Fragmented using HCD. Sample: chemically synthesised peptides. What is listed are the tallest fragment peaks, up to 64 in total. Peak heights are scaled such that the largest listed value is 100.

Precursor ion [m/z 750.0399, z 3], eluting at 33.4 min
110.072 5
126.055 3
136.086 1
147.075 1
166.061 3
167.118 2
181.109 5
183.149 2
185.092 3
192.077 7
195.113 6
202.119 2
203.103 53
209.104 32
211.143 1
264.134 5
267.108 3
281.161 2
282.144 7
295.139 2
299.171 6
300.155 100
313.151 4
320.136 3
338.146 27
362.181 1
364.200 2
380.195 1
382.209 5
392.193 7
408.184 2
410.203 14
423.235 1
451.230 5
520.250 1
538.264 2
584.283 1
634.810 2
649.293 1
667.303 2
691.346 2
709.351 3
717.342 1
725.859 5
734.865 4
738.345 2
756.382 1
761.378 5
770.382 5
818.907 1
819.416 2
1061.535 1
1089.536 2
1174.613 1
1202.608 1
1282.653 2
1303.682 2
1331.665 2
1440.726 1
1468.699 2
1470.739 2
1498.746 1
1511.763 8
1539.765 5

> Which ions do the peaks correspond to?
203.10 y2 +PS, 300.16 y3 +P, 709.35 y7, 209.10 b2 +AH, 338.15 b3 +E, 451.23 b4 +L, 538.26 b5 +S, 667.30 b6 +E, 738.35 b7 +A, 584.28 b10²⁺ +C[Carbamidomethyl]LR, 634.81 b11²⁺ +T, 691.35 b12²⁺ +L, 734.87 b13²⁺ +S, 1539.77 b14 +A, 770.38 b14²⁺, 818.91 b15²⁺ +P, 185.09 y2-H2O, 282.14 y3-H2O, 410.20 y4-H2O, 320.14 b3-H2O, 520.25 b5-H2O, 649.29 b6-H2O, 725.86 b13-H2O²⁺, 761.38 b14-H2O²⁺, 181.11 a2, 423.24 a4, 1511.76 a14, 167.12 internal PP-CO, 195.11 internal PP, 267.11 internal HE, 295.14 internal PSQ-H2O, 313.15 internal PSQ, 362.18 internal HEL-H2O, 380.20 internal HEL, 110.07 Imm-H

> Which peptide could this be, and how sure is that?
AHELSEAC[Carbamidomethyl]LRTLSAPPSQPPS, probability 0.99

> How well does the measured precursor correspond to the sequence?
From the calculated m/z, 750.0391, an error of +1.1 ppm follows.

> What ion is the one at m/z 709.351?
Identity of m/z 709.351: y7 - the last 7 residues (PPSQPPS), charge 1+.

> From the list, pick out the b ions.
b2, b3, b4, b5, b6, b7, b10, b11, b12, b13, b14 and b15.